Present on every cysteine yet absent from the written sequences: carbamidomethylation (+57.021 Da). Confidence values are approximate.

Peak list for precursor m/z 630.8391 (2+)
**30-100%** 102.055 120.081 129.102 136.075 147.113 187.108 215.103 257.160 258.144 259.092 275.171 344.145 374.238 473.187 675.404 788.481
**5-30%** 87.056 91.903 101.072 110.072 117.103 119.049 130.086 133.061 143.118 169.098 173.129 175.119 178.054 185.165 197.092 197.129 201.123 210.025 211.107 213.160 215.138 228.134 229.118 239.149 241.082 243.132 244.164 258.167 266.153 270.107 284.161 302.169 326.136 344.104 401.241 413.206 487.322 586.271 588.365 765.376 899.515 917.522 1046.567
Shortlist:
1) [Formyl]-SVEEISTLVQK, fairly high, 90%
Modifications: formylation on the N-terminus | Formula: C54H93N13O21 | Precursor mass error: +2.2 ppm | Share of listed intensity explained: 82% | Bonds covered: 9 of 10 | Protein: Large ribosomal subunit protein mL43 (MRPL43, Q8N983) | Location: 93-103 | Organism: Homo sapiens | Measured neutral mass: 1259.664 Da | Order not fixed by the main ion series: S1-V2
Marked peaks:
b2 215.103
b3 344.145
y6 675.404
E immonium 102.055
y2-NH3 258.144
b4 473.187
a2 187.108
int(EE) 259.092
y1-H2O 129.102
y7 788.481
y1 147.113
y2 275.171
y3 374.238
y2-H2O 257.160
b2-H2O 197.092
int(LV-CO) 185.165
int(IST-H2O) 284.161
int(IS) 201.123
y8 917.522
y4 487.322
y1-NH3 130.086
int(VQ) 228.134
b5 586.271
y5 588.365
int(VE) 229.118
Q immonium 101.072
int(IST) 302.169
int(TL) 215.138
int(EE-H2O) 241.082
int(LV) 213.160
int(TL-H2O) 197.129
y8-H2O 899.515
y9 1046.567
int(IS-CO) 173.129
int(VE-H2O) 211.107
b3-H2O 326.136
int(EI) 243.132
int(STLV) 401.241

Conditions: Source species: Homo sapiens. Experimental condition: strain: HEK293T; material: cells; treatment: paclitaxel (mitotic arrest); time: mitosis; medium: DMEM with 10% fetal bovine serum; extract: anti-FLAG immunoprecipitation, in-gel digest. The peptides result from digestion with trypsin. The spectra come from Q Exactive HF, and fragmentation was by HCD.